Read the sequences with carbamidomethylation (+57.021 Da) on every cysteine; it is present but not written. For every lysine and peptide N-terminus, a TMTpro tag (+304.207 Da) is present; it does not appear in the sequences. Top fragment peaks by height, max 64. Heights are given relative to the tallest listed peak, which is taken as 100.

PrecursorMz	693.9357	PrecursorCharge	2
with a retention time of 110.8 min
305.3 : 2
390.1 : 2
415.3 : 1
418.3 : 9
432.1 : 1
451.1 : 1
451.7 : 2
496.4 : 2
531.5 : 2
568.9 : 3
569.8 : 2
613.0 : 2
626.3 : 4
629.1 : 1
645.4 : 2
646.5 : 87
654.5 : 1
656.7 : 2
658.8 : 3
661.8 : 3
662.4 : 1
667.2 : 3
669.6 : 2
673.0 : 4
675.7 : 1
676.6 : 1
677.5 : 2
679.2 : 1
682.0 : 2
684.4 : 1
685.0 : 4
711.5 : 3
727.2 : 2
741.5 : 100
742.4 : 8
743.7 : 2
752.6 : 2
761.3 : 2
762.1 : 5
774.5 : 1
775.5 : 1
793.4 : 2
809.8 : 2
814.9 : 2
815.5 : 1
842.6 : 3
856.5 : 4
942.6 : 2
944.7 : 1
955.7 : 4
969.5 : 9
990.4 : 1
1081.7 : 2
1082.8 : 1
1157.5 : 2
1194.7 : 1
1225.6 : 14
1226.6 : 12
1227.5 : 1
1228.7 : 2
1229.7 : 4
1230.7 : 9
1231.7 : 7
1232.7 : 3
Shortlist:
1. LLDPVLGSLR	99%
Formula: C57[13C]7H112N14[15N]2O17 | Theoretical neutral mass: 1385.8567 Da | Precursor error: +0.1 ppm | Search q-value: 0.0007 | Taxon: Mus musculus | Order not shown by the fragments: P4-V5, G7-R10
Fragment assignments: b1 (418.3), b2 (531.5), y6-H2O (626.3), b3 (646.5), precursor-H2O(2+) (685.0), y7 (741.5), y7 iso1 (742.4), b5 (842.6), y8 (856.5), b6 (955.7), y9 (969.5)

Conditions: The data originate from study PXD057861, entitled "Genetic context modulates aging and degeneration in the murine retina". Species: Mus musculus. Recorded for this sample: material: retina; mixed conditions: nine mouse strains at 4, 12 and 18 months, both sexes, plus pooled carrier channel. Digestion protease: trypsin. MS instrument: Orbitrap Eclipse | fragmentation: CID. Fragment tolerance: 0.5 m/z.